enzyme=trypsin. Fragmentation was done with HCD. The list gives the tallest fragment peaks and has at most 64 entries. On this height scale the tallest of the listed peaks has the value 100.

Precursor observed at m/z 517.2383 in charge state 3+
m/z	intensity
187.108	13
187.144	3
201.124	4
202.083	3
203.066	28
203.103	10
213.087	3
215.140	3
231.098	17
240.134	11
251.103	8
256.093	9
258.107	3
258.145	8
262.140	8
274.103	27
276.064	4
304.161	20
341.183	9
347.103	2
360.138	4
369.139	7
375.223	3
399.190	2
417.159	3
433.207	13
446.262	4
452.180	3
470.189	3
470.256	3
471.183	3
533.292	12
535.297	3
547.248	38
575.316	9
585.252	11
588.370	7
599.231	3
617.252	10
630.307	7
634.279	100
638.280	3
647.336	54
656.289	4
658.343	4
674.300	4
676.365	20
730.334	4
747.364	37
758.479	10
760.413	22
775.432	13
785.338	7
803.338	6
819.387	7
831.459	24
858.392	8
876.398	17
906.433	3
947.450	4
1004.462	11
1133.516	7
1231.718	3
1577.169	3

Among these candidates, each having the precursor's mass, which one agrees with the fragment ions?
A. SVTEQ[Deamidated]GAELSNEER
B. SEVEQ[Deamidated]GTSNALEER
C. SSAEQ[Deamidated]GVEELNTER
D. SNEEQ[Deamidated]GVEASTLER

Answer: A
b and y ions with a match: 12 for A, 2 for B, 1 for C and 3 for D.

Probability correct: 99%
Fragment matches: y2+ +ER at 304.161 | y3+ +E at 433.207 | y4+ +N at 547.248 | y5+ +S at 634.279 | y6+ +L at 747.364 | y7+ +E at 876.398 | y8+ +A at 947.450 | y9+ +G at 1004.462 | y10+ +Q[Deamidated] at 1133.516 | b2+ +SV at 187.108 | b7+ at 674.300 | b8+ +E at 803.338 | y5-NH3+ at 617.252 | y6-NH3+ at 730.334 | y7-H2O+ at 858.392 | b4-H2O+ at 399.190 | b6-H2O+ at 585.252 | b7-H2O+ at 656.289 | b8-H2O+ at 785.338 | int. VT at 201.124 | int. SN at 202.083 | int. TE-CO at 203.103 | int. TE-H2O at 213.087 | int. TE at 231.098 | int. Q[Deamidated]GA at 258.107 | int. TEQ[Deamidated] at 360.138 | int. TEQ[Deamidated]G at 417.159